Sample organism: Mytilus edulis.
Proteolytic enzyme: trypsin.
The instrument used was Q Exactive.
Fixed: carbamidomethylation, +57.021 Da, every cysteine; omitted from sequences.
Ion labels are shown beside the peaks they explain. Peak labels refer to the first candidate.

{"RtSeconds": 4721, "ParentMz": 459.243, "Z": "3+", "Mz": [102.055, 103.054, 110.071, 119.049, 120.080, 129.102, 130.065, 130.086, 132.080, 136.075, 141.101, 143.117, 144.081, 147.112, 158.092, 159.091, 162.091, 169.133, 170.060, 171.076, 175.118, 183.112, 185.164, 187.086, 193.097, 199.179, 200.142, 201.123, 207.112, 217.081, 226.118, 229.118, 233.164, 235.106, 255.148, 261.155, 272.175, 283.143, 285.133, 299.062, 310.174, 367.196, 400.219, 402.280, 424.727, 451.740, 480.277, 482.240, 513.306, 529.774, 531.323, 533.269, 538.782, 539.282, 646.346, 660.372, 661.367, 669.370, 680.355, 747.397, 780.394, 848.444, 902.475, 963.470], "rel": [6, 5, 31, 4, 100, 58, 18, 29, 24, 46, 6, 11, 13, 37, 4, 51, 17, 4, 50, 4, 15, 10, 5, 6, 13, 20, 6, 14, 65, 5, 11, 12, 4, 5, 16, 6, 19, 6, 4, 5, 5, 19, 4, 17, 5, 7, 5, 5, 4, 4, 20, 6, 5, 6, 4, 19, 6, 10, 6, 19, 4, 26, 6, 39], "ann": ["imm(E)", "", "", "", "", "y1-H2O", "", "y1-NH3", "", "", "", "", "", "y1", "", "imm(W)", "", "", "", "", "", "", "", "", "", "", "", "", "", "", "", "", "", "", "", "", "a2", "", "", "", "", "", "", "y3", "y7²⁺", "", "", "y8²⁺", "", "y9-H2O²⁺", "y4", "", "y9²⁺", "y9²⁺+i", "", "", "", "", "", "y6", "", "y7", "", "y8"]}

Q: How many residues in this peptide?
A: The peptide is 11 residues long.

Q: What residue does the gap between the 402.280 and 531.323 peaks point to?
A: A gap of 129.043 fits glutamate (E), residue mass 129.043.

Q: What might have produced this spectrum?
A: WLLDTSEEVRK
Posterior probability: 0.99

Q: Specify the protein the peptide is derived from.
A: Probable glycerol kinase (MEDL_18421, A0A8S3R876), residues 848 to 858 (shared; other genes: 1).

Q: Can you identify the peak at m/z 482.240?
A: It is y8²⁺ at m/z 482.240: the last 8 residues (DTSEEVRK), charge 2+.